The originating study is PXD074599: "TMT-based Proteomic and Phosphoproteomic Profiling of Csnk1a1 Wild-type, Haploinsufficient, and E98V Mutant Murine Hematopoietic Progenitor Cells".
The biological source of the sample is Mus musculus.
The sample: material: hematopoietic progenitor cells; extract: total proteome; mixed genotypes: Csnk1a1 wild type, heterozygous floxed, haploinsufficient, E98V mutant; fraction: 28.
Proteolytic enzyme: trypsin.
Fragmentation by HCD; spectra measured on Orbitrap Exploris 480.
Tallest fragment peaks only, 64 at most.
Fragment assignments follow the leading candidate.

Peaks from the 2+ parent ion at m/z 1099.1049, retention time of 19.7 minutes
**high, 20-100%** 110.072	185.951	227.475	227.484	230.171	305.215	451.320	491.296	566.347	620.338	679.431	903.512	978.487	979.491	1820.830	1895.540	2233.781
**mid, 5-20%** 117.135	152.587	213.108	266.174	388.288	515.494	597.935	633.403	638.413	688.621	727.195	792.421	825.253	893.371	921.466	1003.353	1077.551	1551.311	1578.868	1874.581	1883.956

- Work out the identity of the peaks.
  y1 451.320
y2 566.347
y3 679.431
b1 491.296
b2 620.338
b4 792.421
b5 921.466
b6 978.487
b7 1077.551
tag ion 305.215
b6 iso1 979.491

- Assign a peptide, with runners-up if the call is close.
  [TMTpro]-WETAEGVLQEALDK[TMTpro] (confidence 99%)

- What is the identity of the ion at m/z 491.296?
  m/z 491.296 is due to b1, that is, the first residue (W), charge 1+.

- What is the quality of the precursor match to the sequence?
  Calc. m/z 1099.1034, error +1.3 ppm.

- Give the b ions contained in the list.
  b1, b2, b4, b5, b6 and b7.